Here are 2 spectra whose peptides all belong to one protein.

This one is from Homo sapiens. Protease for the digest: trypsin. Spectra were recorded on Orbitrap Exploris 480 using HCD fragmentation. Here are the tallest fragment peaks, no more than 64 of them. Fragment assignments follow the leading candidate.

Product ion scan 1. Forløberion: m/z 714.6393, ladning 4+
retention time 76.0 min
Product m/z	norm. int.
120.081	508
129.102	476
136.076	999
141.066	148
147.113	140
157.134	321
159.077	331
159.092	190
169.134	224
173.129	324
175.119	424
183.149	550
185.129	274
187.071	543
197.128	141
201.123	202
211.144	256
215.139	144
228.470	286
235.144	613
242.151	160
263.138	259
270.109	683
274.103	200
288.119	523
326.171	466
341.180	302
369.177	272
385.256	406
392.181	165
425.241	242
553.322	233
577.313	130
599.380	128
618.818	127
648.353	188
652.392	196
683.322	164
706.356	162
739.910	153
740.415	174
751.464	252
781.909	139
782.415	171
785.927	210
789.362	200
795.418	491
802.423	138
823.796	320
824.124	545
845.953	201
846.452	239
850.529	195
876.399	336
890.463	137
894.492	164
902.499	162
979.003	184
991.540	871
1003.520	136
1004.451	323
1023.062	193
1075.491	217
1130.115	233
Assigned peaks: [(120.081, "immonium F"), (159.077, "a2"), (175.119, "y1"), (187.071, "b2"), (270.109, "b3-H2O"), (288.119, "b3"), (326.171, "internal PLD"), (369.177, "b4-H2O"), (425.241, "internal VPLD"), (577.313, "y5"), (648.353, "y6"), (740.415, "b14 2+"), (781.909, "y14 2+"), (782.415, "y14 2+ 13C"), (795.418, "y7"), (823.796, "y22 3+"), (824.124, "y22 3+ 13C"), (845.953, "y15 2+"), (846.452, "y15 2+ 13C"), (894.492, "y8"), (902.499, "y16 2+"), (991.540, "y9"), (1023.062, "y18 2+"), (1130.115, "y20 2+")]
Proposed peptides:
1. GETVPLDVLQIKGEKEQPVFAMTGLR, high, 99%
Probable second peptide in the scan: YVELFLNSTAGASGGAYEHR, charge 3, m/z 714.68; its peaks: b2 263.138, b3 392.181, y7 789.362, y8 876.399, y10 1004.451, y11 1075.491

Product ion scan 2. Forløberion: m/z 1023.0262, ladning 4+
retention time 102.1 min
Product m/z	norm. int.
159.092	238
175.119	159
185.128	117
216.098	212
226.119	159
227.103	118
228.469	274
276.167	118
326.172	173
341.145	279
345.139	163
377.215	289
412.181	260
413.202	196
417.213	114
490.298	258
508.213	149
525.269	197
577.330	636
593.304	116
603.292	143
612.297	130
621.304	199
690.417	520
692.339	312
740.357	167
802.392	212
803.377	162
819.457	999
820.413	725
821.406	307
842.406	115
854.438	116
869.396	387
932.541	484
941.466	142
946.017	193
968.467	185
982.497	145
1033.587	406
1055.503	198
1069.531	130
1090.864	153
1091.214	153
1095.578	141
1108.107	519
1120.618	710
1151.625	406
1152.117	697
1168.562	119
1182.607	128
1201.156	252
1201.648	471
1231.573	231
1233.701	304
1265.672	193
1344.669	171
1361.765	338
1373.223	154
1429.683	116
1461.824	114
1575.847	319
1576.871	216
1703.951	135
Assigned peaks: [(159.092, "immonium W"), (175.119, "y1"), (185.128, "b2"), (216.098, "internal SQ"), (226.119, "internal QP"), (227.103, "internal PE"), (276.167, "y2"), (326.172, "internal PEV"), (341.145, "internal PQD"), (345.139, "internal SQE"), (377.215, "y3"), (412.181, "internal PQDA"), (413.202, "internal EVSP"), (417.213, "b4-H2O"), (490.298, "y4"), (525.269, "internal PQDAL"), (577.330, "y5"), (593.304, "a5"), (603.292, "b5-H2O"), (612.297, "internal PQDALS"), (621.304, "b5"), (690.417, "y6"), (692.339, "b6"), (802.392, "b7-H2O"), (803.377, "b7-NH3"), (819.457, "y7"), (932.541, "y8"), (1033.587, "y9"), (1108.107, "y19 2+"), (1120.618, "y10"), (1151.625, "y20 2+"), (1152.117, "y20 2+ 13C"), (1201.156, "y21 2+"), (1201.648, "y21 2+ 13C"), (1231.573, "b11"), (1233.701, "y11"), (1265.672, "y22 2+"), (1344.669, "b12"), (1361.765, "y12"), (1373.223, "y24 2+"), (1575.847, "y14"), (1703.951, "y15")]
Proposed peptides:
1. LASYWAQPQDALSQEVSPEVWKDVQLSTIELSITTR, high, 99%

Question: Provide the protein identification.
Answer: Acylglycerol kinase, mitochondrial (AGK, Q53H12).

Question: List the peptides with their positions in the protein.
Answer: GETVPLDVLQIKGEKEQPVFAMTGLR (185-210), LASYWAQPQDALSQEVSPEVWKDVQLSTIELSITTR (283-318).

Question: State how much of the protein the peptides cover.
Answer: 62 of its 422 residues (15%).